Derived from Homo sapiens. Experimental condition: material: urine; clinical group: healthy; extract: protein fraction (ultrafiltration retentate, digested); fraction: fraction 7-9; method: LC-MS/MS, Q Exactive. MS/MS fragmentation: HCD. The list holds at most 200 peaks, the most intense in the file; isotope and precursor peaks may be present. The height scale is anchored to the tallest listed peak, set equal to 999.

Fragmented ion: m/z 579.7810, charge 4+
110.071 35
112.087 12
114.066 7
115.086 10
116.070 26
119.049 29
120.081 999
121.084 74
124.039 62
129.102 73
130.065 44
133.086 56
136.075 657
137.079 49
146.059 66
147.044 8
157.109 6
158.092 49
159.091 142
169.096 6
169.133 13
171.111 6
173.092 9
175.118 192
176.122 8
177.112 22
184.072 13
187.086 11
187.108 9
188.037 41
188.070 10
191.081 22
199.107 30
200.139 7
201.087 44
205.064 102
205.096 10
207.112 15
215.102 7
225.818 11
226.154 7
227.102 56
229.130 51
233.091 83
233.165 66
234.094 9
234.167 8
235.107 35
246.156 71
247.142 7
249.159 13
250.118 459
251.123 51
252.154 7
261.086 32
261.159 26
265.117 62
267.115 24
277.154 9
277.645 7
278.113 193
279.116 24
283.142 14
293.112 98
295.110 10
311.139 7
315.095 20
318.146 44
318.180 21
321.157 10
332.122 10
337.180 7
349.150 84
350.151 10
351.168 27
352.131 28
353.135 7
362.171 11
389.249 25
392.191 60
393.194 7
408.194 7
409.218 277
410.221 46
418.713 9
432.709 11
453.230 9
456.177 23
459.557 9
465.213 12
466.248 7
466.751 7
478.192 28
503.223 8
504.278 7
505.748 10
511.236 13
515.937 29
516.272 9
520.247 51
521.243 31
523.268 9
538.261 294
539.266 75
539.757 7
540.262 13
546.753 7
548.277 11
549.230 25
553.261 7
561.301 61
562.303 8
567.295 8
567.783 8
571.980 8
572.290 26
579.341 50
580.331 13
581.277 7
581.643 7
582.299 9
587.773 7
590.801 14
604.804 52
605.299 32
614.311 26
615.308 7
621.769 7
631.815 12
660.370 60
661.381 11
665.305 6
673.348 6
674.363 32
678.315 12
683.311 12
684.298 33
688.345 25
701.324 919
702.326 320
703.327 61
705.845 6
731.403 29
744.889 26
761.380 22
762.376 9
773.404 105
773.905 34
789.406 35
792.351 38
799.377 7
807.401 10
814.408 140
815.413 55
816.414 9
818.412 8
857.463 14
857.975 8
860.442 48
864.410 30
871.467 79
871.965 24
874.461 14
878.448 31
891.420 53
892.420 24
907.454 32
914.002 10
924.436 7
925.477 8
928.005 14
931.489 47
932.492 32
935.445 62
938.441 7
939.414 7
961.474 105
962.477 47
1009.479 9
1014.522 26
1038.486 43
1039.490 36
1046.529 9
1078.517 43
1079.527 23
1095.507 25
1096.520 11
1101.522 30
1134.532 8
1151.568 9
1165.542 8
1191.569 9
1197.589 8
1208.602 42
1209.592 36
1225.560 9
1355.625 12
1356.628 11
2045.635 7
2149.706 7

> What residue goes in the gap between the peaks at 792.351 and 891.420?
gap=99.069; residue=valine (V); residue mass=99.068

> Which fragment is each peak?
175.118 = y1 | 246.156 = y2 | 409.218 = y3 | 538.261 = y4 | 701.324 = y5 | 351.168 = y5^2+ | 814.408 = y6 | 961.474 = y7 | 1165.542 = y9 | 1101.522 = y18^2+ | 278.113 = b2 | 349.150 = b3 | 478.192 = b4 | 549.230 = b5 | 792.351 = b7 | 891.420 = b8 | 1038.486 = b9 | 1151.568 = b10 | 1208.602 = b11 | 604.804 = b11^2+ | 1355.625 = b12 | 678.315 = b12^2+ | 157.109 = y1-H2O | 158.092 = y1-NH3 | 229.130 = y2-NH3 | 392.191 = y3-NH3 | 520.247 = y4-H2O | 683.311 = y5-H2O | 684.298 = y5-NH3 | 261.086 = b2-NH3 | 332.122 = b3-NH3 | 511.236 = b9-NH3^2+ | 1191.569 = b11-NH3 | 250.118 = a2 | 321.157 = a3 | 171.111 = internal-LG | 173.092 = internal-AE-CO | 187.108 = internal-DV-CO | 200.139 = internal-AK | 201.087 = internal-AE | 205.064 = internal-GM(ox) | 207.112 = internal-YA-CO | 215.102 = internal-DV | 233.165 = internal-FL-CO | 235.107 = internal-YA | 247.142 = internal-VF | 249.159 = internal-LY-CO | 261.159 = internal-FL | 265.117 = internal-YE-CO | 267.115 = internal-M(ox)F-CO | 277.154 = internal-LY | 293.112 = internal-YE | 295.110 = internal-M(ox)F | 318.146 = internal-LGM(ox) | 318.180 = internal-FLG | 352.131 = internal-GM(ox)F | 362.171 = internal-DVF | 408.194 = internal-M(ox)FL | 456.177 = internal-YEY | 465.213 = internal-FLGM(ox) | 553.261 = internal-FLYE | 112.087 = imm(R-NH3) | 120.081 = imm(F) | 136.075 = imm(Y) | 121.084 = imm(F) isotope | 137.079 = imm(Y) isotope | 176.122 = y1 isotope | 234.167 = internal-FL-CO isotope | 251.123 = a2 isotope | 279.116 = b2 isotope | 350.151 = b3 isotope | 353.135 = internal-GM(ox)F isotope | 393.194 = y3-NH3 isotope | 410.221 = y3 isotope | 539.266 = y4 isotope | 702.326 = y5 isotope | 703.327 = y5 2nd isotope | 815.413 = y6 isotope | 816.414 = y6 2nd isotope | 892.420 = b8 isotope | 962.477 = y7 isotope | 1039.490 = b9 isotope | 1356.628 = b12 isotope

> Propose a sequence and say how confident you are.
- NYAEAKDVFLGM(ox)FLYEYAR | high

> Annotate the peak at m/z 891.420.
Peak at m/z 891.420, assigned b8: the first 8 residues (NYAEAKDV), charge 1+.

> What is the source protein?
Albumin (ALB, P02768), residues 342 to 360.

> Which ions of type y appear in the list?
y1, y2, y3, y4, y5, y6, y7, y9 and y18.